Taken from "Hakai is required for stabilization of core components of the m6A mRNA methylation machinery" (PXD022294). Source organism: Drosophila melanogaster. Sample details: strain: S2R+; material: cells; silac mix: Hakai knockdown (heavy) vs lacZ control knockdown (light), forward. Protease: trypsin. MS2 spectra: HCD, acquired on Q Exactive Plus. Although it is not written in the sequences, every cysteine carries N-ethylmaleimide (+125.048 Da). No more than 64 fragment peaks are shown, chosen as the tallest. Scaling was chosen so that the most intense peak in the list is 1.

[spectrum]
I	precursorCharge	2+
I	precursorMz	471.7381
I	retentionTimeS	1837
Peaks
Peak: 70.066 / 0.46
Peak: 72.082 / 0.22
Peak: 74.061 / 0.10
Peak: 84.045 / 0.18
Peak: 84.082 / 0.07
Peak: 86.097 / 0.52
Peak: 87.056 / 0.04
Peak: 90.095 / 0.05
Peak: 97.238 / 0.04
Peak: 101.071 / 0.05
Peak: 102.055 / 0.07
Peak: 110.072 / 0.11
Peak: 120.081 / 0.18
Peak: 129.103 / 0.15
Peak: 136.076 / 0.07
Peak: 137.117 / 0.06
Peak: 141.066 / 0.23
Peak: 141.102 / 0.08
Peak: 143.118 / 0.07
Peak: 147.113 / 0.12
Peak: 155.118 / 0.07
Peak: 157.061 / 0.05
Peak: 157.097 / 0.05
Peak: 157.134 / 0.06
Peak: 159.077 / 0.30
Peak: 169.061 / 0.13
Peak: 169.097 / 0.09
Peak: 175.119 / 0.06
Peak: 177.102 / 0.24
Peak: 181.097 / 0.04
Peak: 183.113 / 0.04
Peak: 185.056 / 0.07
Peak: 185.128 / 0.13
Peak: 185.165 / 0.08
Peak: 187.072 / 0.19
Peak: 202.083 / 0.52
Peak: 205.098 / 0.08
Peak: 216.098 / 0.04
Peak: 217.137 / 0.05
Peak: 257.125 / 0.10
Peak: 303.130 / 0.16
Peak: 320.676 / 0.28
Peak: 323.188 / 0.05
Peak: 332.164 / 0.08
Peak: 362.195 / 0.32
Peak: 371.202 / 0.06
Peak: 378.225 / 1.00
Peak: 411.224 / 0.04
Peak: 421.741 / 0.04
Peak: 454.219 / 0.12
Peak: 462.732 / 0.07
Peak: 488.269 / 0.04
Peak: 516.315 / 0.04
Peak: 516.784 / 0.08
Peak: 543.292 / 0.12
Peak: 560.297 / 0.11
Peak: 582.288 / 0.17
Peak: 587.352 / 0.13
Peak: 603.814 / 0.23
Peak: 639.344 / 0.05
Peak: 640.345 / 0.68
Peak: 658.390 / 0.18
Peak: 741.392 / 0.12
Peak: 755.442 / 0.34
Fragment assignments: {"y1": 185.128, "y4": 543.292, "y5": 640.345, "y5 2+": 320.676, "y6": 741.392, "b2": 202.083, "b3": 303.130, "y6-H2O 2+": 362.195, "b2-NH3": 185.056, "p-H2O 2+": 462.732, "Imm-P": 70.066, "Imm-T": 74.061, "Imm-N": 87.056}
ID: SNTPATWR(+10.01) [99%]
Precursor error: +2.3 ppm | Intensity explained: 31% | Bond coverage: 4 of 7 | Order not shown by the fragments: S1-N2, A5-W7